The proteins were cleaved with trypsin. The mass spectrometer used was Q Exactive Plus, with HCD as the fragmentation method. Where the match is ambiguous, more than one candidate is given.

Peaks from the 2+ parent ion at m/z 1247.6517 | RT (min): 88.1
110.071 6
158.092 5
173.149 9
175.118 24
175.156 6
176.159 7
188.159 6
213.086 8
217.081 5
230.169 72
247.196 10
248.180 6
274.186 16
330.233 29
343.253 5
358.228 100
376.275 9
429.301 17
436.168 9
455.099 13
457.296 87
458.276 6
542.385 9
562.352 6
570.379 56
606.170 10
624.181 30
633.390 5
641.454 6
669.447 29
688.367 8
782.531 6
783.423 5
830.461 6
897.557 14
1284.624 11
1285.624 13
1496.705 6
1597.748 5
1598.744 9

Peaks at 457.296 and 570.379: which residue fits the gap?
That is a gap of 113.083, so it matches leucine or isoleucine (L/I) (residue mass 113.084).

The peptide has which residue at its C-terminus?
Arginine (R).

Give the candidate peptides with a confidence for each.
(+229.16)-QVIVIDTPDLFSSLSC(+57.02)SEVR
Est. probability: 99%
Close rivals: none

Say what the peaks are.
175.118 [y1], 274.186 [y2], 1284.624 [y11], 1496.705 [y13], 1597.748 [y14], 358.228 [b1], 457.296 [b2], 570.379 [b3], 669.447 [b4], 782.531 [b5], 897.557 [b6], 158.092 [y1-NH3], 330.233 [a1], 429.301 [a2], 542.385 [a3], 641.454 [a4], 213.086 [int. PD], 217.081 [int. DT], 230.169 [whole tag], 1285.624 [y11 13C], 1598.744 [y14 13C]

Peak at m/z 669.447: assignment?
m/z 669.447: b4, the first 4 residues (QVIV), charge 1+.

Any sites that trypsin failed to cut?
No.

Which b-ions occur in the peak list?
b1, b2, b3, b4, b5 and b6.

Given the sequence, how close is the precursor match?
Theoretical m/z = 1247.6567, thus error = -4.0 ppm.